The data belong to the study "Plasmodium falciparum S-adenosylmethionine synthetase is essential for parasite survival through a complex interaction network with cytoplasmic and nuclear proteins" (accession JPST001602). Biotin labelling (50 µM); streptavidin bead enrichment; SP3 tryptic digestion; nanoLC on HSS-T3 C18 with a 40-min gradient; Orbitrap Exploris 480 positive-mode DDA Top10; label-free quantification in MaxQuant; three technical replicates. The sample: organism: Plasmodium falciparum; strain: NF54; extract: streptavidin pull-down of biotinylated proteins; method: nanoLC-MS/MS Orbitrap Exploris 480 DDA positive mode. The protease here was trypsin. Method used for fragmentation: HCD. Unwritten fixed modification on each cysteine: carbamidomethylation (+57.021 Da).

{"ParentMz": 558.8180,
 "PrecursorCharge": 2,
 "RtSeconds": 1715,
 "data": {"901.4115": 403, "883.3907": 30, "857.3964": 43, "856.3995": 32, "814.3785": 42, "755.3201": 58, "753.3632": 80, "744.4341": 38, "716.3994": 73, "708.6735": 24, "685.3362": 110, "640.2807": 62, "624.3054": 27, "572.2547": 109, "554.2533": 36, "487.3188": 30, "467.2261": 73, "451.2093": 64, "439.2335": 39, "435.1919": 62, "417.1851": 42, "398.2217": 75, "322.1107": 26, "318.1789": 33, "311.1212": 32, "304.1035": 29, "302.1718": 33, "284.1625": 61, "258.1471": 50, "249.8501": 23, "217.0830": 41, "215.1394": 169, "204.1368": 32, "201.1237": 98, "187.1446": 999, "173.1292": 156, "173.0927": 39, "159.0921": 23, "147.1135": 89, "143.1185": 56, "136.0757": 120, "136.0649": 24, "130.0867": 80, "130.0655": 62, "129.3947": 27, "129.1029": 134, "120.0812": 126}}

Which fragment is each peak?
147.1135 → y1 +K
204.1368 → y2 +G
318.1789 → y3 +N
716.3994 → y7
201.1237 → b2 +SL
302.1718 → b3 +T
129.1029 → y1-H2O
130.0867 → y1-NH3
284.1625 → b3-H2O
173.1292 → a2

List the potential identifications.
1. SLTVEGLVNGK [0.99]